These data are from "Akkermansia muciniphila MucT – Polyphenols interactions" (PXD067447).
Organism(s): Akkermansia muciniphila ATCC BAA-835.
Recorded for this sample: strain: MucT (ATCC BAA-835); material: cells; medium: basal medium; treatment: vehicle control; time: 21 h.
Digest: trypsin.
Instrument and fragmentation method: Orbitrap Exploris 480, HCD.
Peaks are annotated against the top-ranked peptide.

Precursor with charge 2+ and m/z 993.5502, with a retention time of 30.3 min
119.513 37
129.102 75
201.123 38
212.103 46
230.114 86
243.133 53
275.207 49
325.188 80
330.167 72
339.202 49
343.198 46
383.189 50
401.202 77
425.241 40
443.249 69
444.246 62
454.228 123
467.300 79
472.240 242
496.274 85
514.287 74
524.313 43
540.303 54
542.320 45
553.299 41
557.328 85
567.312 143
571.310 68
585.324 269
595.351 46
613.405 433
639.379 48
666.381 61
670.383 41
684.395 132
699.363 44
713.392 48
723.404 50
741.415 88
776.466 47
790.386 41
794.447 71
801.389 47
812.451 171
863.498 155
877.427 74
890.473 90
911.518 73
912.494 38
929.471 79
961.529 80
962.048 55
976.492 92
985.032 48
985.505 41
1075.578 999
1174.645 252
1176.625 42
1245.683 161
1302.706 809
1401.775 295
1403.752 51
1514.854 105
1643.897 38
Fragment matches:
y2	275.21
y5	613.41
y6	776.47
y7	863.50
y9	1075.58
y10	1174.65
y11	1245.68
y12	1302.71
y13	1401.78
y14	1514.85
y15	1643.90
b3	230.11
b4	343.20
b5	472.24
b6	585.32
b7	684.40
b8	741.42
b9	812.45
b10	911.52
y1-H2O	129.10
b3-H2O	212.10
b4-H2O	325.19
b5-H2O	454.23
b6-H2O	567.31
b7-H2O	666.38
b8-H2O	723.40
b9-H2O	794.45
a5	444.25
a6	557.33
p-NH3^2	985.03
internal-SL	201.12
internal-LE	243.13
internal-SLE	330.17
internal-PLQ	339.20
internal-AVPD	383.19
internal-ASLE	401.20
internal-SLEL	443.25
internal-PLQK	467.30
Ranked matches: {"AASLELVGAVPDSYPLQKK": 0.99}
Mods: none | Explained intensity: 80% | Bond coverage: 12 of 18 | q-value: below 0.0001 | Protein match: Asparagine--tRNA ligase (asnS, B2UPZ1) | Protein positions: 91-109 | Observed mass: 1985.086 Da | Residues whose order the peaks leave open: A1-S3, P11-D12, P15-Q17